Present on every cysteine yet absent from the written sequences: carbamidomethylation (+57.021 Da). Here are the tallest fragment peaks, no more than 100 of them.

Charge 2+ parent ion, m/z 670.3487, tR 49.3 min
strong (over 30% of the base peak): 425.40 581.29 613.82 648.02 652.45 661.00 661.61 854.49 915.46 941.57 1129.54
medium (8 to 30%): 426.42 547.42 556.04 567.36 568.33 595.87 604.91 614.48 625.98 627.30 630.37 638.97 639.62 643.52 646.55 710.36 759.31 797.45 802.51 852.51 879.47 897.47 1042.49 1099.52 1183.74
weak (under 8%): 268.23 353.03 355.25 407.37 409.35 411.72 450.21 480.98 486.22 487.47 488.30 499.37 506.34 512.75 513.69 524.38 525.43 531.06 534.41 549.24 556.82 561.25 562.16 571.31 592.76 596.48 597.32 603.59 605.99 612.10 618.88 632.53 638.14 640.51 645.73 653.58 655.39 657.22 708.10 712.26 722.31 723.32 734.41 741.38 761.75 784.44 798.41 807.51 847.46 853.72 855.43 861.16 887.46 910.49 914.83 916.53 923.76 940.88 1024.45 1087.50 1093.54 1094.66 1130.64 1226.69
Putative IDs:
* LPSTSGSEGVPFR(+6) | 0.99
Mods: a heavy SILAC label on R13 | Monoisotopic mass: 1338.6875 Da | Error: -3.5 ppm | Share of listed intensity explained: 47% | Bonds covered: 10 of 12 | From protein: Ephrin type-A receptor 2 (Epha2, Q03145) | Location: 896-908 | Taxon: Mus musculus | Residues the ladder does not order: P11-R13
Interpreted peaks:
y3	425.40
y12 2+	613.82
p-H2O 2+	661.61
y8	854.49
y11	1129.54
y5	581.29
y9	941.57
b10	915.46
y6	710.36
y12-H2O 2+	604.91
b10-H2O	897.47
y7	797.45
y10	1042.49
b7	630.37
y3 13C	426.42
b8	759.31
y4	524.38
b8-H2O	741.38
b10 13C	916.53
y11 13C	1130.64
y8 13C	855.43
b5	486.22
y4-H2O	506.34
y12	1226.69
y10-H2O	1024.45
a10	887.46

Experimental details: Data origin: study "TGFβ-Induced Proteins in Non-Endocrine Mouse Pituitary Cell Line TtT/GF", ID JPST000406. Sample organism: Mus musculus. Sample details: strain: TtT/GF; material: cultured cells; silac mix: vehicle (light) and TGFβ (heavy); fraction: fraction 14. Protease for the digest: trypsin. The measurements were made on LTQ Orbitrap. Fragment masses are of low resolution, good to about 0.5 m/z.